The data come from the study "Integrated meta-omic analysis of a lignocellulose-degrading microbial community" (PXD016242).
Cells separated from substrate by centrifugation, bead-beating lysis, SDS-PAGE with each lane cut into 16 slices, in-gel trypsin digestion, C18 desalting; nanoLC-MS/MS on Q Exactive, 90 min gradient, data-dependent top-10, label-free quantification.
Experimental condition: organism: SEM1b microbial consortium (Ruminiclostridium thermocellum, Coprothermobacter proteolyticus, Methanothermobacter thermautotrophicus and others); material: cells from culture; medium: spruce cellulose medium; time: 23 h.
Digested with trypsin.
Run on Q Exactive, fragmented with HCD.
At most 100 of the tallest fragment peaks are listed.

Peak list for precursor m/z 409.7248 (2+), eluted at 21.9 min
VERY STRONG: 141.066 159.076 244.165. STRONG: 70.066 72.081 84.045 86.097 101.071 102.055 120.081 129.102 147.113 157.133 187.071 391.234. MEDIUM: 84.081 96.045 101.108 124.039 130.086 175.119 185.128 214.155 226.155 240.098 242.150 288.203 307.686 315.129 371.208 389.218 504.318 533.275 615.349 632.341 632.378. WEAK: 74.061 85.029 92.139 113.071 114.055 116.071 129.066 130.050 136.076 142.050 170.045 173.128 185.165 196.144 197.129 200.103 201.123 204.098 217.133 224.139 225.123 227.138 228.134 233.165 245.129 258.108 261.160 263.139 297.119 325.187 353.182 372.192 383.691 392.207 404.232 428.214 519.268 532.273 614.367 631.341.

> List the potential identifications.
- GEQLFPK (confidence 0.98)

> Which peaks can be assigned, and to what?
70.07 → P immonium
84.05 → E-H2O immonium
84.08 → K-NH3 immonium
86.10 → L/I immonium
101.07 → Q immonium
101.11 → K immonium
102.06 → E immonium
120.08 → F immonium
129.10 → y1-H2O+
130.09 → y1-NH3+
147.11 → y1+
159.08 → a2+
187.07 → b2+
214.16 → internal QL-CO
217.13 → internal FP-CO
226.16 → y2-H2O+
227.14 → y2-NH3+
233.17 → internal LF-CO
240.10 → internal EQ-H2O
242.15 → internal QL
244.17 → y2+
245.13 → internal FP
258.11 → internal EQ
261.16 → internal LF
297.12 → b3-H2O+
315.13 → b3+
389.22 → internal QLF
391.23 → y3+
428.21 → b4+
504.32 → y4+
615.35 → y5-NH3+
632.38 → y5+

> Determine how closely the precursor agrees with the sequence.
The calculated m/z is 409.7240, so the error is +2.0 ppm.

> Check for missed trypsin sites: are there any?
No.

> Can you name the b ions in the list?
b2, b3 and b4.